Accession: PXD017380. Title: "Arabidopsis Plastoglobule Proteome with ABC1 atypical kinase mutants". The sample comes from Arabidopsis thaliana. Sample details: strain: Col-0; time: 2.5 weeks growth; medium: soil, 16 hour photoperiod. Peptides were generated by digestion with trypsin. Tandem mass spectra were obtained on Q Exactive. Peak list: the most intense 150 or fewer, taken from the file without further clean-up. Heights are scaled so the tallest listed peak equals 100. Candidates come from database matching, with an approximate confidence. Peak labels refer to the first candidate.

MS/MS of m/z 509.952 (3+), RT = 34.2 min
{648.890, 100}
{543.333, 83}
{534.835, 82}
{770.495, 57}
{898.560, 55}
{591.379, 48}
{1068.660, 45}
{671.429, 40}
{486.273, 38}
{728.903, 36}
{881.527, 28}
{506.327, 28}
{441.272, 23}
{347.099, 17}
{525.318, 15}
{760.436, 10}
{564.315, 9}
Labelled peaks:
y4: 543.33
y5 +K: 671.43
y6 +V: 770.50
y7 +Q: 898.56
y8++ +L: 506.33
y9 +G: 1068.66
y9++: 534.84
y10++ +L: 591.38
y11++ +D: 648.89
y12++ +C(+57.02): 728.90
y12+++: 486.27
b3 +AC(+57.02)D: 347.10
y4-H2O: 525.32
y7-NH3: 881.53
y7-NH3++: 441.27
Possible identities:
- AC(+57.02)DLGLQVKPWIK - very high, 99%
PTMs: carbamidomethylation on C2
Intensity explained: 97%
Backbone bonds with an ion: 9 of 12